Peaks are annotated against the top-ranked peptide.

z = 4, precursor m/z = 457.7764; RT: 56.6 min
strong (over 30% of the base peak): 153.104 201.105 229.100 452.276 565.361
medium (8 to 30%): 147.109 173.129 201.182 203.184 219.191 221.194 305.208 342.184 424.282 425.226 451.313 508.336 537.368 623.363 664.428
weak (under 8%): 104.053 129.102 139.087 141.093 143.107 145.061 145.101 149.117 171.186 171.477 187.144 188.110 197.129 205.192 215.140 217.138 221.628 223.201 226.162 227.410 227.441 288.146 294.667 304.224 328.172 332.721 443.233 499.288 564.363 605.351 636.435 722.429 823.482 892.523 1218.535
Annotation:
| m/z | ion |
|---|---|
| 451.313 | y1 +K[iTRAQ8plex] |
| 226.162 | y1(2+) |
| 508.336 | y2 +G |
| 623.363 | y3 +D |
| 722.429 | y4 +V |
| 823.482 | y5 +T |
| 452.276 | b1 +[iTRAQ8plex]-F |
| 565.361 | b2 +I |
| 664.428 | b3 +V |
| 892.523 | b5 +PM |
| 605.351 | y3-18 |
| 424.282 | a1 |
| 537.368 | a2 |
| 636.435 | a3 |
| 187.144 | internal LT-28 |
| 201.105 | internal PM-28 |
| 215.140 | internal LT |
| 229.100 | internal PM |
| 342.184 | internal PML |
| 443.233 | internal PMLT |
| 104.053 | M immonium |
Call: [iTRAQ8plex]-FIVPMLTVDGK[iTRAQ8plex] (confidence 99%)
PTMs: an iTRAQ 8-plex tag on the N-terminus and an iTRAQ 8-plex tag on K11
Calculated mass: 1827.0790 Da
Precursor mass error: -1.3 ppm
Intensity explained: 63%
Backbone bonds with an ion: 9 of 10
Precursor neutral mass: 1827.076 Da
Stretches of unproven order: P4-M5

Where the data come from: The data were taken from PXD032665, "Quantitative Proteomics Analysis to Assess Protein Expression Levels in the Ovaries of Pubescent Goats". The sample is from Capra hircus. Conditions of this sample: strain: Anhui white goat; material: ovary; itraq mix: prepubertal and pubertal ovaries. Digestion was done with trypsin. The mass spectrometer was Q Exactive HF.